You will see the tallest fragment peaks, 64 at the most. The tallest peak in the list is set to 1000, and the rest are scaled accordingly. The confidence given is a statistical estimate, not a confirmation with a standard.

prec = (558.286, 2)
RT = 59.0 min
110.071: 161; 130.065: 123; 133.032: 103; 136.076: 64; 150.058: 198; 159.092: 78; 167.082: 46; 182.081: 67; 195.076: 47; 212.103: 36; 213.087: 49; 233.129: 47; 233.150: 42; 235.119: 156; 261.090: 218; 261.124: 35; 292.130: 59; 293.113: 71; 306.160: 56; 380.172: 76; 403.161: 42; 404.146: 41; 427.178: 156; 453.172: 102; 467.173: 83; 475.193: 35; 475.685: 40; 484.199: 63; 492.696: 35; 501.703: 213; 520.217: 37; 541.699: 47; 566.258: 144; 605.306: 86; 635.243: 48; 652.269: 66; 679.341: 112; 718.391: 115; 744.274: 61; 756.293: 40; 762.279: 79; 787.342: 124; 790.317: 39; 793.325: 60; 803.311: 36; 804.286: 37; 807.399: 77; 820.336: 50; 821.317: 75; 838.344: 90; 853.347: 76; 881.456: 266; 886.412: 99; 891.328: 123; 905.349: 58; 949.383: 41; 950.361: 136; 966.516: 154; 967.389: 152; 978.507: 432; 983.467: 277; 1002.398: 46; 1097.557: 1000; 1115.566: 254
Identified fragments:
  110.071 Imm-H
  136.076 Imm-Y
  150.058 y1
  235.119 b2
  306.160 y2
  380.172 b3-H2O
  475.193 y4-NH3
  605.306 y5
  718.391 y6
  881.456 y7
  966.516 b8
  978.507 y8
  1115.566 precursor
Shortlist:
#1 HPYILADRM	high
Modified residues: none | Chemical formula: C50H78N14O13S | Calculated mass: 1114.5593 Da | Share of listed intensity explained: 29% | Source protein: Ribosome biogenesis protein BMS1 homolog (BMS1, Q14692) | Location: 253-261
Another precursor seems to contribute: DEHALIQQY [z=2] - y1 182.081, b4 453.172, b5 566.258, b6 679.341, b7 807.399

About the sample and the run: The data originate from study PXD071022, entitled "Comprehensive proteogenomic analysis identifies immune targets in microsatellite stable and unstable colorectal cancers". Sample: Homo sapiens. Conditions of this sample: material: primary tumor tissue (rectum); clinical group: rectum adenocarcinoma; extract: HLA class I peptides (W6/32 immunoprecipitation). Sample preparation did not include digestion with a protease. Instrument: Orbitrap Ascend.